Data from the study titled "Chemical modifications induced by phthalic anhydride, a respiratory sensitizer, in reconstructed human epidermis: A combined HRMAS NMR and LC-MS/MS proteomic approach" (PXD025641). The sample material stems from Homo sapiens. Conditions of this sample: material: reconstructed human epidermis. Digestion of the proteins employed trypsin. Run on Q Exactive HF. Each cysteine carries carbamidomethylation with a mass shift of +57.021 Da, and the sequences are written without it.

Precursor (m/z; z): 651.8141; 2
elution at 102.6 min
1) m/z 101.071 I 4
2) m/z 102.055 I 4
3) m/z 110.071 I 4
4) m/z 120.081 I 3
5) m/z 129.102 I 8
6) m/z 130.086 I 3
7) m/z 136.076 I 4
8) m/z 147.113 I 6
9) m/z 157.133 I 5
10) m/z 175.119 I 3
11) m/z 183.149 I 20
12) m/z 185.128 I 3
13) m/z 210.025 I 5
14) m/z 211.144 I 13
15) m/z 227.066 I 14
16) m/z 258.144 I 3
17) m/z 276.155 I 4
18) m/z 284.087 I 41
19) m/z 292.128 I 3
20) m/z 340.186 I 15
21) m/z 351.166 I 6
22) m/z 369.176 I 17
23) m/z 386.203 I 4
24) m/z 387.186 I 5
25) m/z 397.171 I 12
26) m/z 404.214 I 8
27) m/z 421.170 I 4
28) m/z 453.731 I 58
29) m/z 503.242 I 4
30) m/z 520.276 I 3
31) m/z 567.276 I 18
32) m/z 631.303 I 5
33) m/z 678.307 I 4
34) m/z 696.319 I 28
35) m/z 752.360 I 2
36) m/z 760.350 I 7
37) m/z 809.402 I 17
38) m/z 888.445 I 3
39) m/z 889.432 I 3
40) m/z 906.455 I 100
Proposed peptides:
  EN[-17.0265]GLPLEYQEK 0.75
  something unlisted 0.25
Precursor neutral mass: 1301.614 Da
Peak assignments: 147.113 = y1 | 276.155 = y2 | 404.214 = y3 | 567.276 = y4 | 696.319 = y5 | 809.402 = y6 | 906.455 = y7 | 453.731 = y7++ | 227.066 = b2 | 284.087 = b3 | 397.171 = b4 | 129.102 = y1-H2O | 130.086 = y1-NH3 | 258.144 = y2-H2O | 386.203 = y3-H2O | 387.186 = y3-NH3 | 678.307 = y5-H2O | 888.445 = y7-H2O | 889.432 = y7-NH3 | 102.055 = a1 | 369.176 = a4 | 183.149 = LP-CO internal | 211.144 = LP internal | 292.128 = YQ internal | 340.186 = PLE internal | 421.170 = EYQ internal | 631.303 = PLEYQ internal | 760.350 = PLEYQE internal | 101.071 = immonium Q | 136.076 = immonium Y